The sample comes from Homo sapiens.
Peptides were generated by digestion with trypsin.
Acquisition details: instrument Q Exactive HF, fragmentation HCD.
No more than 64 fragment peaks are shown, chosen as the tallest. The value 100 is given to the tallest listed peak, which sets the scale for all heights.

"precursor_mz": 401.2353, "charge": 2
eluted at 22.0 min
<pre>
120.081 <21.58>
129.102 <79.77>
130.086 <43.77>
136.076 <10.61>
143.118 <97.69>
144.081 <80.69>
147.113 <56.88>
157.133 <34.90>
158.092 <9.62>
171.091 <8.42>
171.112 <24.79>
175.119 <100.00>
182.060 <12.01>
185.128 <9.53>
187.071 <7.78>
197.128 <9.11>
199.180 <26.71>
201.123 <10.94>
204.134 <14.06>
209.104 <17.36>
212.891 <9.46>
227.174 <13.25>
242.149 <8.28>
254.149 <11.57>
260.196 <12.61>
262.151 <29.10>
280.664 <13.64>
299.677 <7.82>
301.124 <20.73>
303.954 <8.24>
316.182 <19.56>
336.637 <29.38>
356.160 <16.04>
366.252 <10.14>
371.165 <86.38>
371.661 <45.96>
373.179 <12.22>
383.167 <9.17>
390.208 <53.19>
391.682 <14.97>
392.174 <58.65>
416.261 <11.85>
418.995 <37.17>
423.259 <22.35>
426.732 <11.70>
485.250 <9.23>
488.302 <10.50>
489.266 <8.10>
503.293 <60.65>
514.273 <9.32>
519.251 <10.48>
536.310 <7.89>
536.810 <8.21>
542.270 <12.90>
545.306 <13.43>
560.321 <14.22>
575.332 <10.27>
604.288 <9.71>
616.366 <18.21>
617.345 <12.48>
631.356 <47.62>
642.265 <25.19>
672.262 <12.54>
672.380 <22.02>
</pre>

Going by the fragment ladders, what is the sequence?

The precursor has m/z 401.2353 and charge 2+, which gives a neutral mass of 800.456 Da.

y-ion ladder, read starting at the C-terminus, from H2O plus a proton (19.018):
y1 147.113: +128.095 = K
y2 260.196: +113.083 = L/I
y3 423.259: +163.063 = Y
y4 560.321: +137.062 = H
y5 631.356: +71.035 = A
Delta (MH+ - last y): 170.11 = a mass that would fit A + V, or G + L/I

b ladder (N-terminus first), start = proton (1.007):
b2 171.112: +170.105 = a mass that would fit A + V, or G + L/I
b3 242.149: +71.037 = A
b5 542.270: +300.121 = a mass that would fit H + Y, or N + W
Going from the last b ion to the whole peptide (MH+ minus water): 241.18 = a mass that would fit K + L/I

Sequence with mass gaps: (170.105 Da)AHYLK. L is written for L/I.

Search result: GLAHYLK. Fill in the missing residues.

Gap 170.105 -> GL (170.106)
Calculated mass 800.454 Da; observed 800.456 Da.

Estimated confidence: 0.99
What each peak is:
- y1-H2O, 129.102
- y1-NH3, 130.086
- imm. Y, 136.076
- a2, 143.118
- y1, 147.113
- b2, 171.112
- b3, 242.149
- y2, 260.196
- y4++, 280.664
- y5++, 316.182
- y3, 423.259
- int. LAHY, 485.250
- a5, 514.273
- b5, 542.270
- y4, 560.321
- y5, 631.356